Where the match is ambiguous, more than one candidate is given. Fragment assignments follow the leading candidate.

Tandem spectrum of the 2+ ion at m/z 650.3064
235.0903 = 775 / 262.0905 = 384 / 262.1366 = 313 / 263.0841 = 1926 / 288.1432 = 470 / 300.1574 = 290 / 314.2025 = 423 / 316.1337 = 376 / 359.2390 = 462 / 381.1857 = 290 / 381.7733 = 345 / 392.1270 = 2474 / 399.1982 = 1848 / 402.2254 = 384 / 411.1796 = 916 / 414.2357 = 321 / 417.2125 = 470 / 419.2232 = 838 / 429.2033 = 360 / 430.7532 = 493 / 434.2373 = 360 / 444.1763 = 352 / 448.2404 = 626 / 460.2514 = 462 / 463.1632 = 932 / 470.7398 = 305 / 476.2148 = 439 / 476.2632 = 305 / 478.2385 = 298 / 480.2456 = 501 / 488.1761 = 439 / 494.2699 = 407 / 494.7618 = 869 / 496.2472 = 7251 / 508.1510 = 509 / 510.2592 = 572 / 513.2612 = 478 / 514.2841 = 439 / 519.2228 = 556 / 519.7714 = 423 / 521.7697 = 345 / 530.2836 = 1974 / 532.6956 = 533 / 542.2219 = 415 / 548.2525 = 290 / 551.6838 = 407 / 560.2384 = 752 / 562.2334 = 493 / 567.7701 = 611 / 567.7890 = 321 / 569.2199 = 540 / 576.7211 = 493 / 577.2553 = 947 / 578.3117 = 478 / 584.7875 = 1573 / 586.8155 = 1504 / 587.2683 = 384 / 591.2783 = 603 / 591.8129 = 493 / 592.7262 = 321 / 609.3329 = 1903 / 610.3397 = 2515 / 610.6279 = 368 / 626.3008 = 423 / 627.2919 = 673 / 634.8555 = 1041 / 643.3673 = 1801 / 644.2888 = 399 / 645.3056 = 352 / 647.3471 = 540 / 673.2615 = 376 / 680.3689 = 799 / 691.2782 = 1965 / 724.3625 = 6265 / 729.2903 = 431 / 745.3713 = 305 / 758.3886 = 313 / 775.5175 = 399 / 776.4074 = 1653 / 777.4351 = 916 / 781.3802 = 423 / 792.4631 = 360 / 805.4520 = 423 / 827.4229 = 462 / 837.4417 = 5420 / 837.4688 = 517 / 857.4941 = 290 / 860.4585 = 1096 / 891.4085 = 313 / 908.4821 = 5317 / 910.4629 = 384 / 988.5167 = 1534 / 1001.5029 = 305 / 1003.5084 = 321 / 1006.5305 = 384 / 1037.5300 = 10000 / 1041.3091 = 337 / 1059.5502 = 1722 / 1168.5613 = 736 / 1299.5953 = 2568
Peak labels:
- y2 +DK, 262.1366
- y3 +H, 399.1982
- y4 +P, 496.2472
- y5 +I, 609.3329
- y6 +D, 724.3625
- y7 +L, 837.4417
- y7²⁺, 419.2232
- y8 +A, 908.4821
- y9 +Q[Deamidated], 1037.5300
- y10 +M, 1168.5613
- y10²⁺, 584.7875
- b2 +MM, 263.0841
- b3 +Q[Deamidated], 392.1270
- b4 +A, 463.1632
- b6 +LD, 691.2782
- b10²⁺, 577.2553
- y3-H2O, 381.1857
- y4-H2O, 478.2385
- y9-H2O²⁺, 510.2592
- b6-H2O, 673.2615
- a2, 235.0903
- p, 1299.5953
Call: MMQ[Deamidated]ALDIPHDK
Estimated confidence: high
PTMs: deamidation on Q3 | Calculated mass: 1298.5999 Da | Precursor error: -1.3 ppm | Explained intensity: 54% | Bond coverage: 10 of 10 | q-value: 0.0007 | Residues whose order the peaks leave open: none

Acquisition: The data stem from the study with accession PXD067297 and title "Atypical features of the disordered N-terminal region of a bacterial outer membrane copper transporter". The sample comes from Caulobacter vibrioides NA1000. Cleaved with trypsin. The mass spectrometer was timsTOF Pro.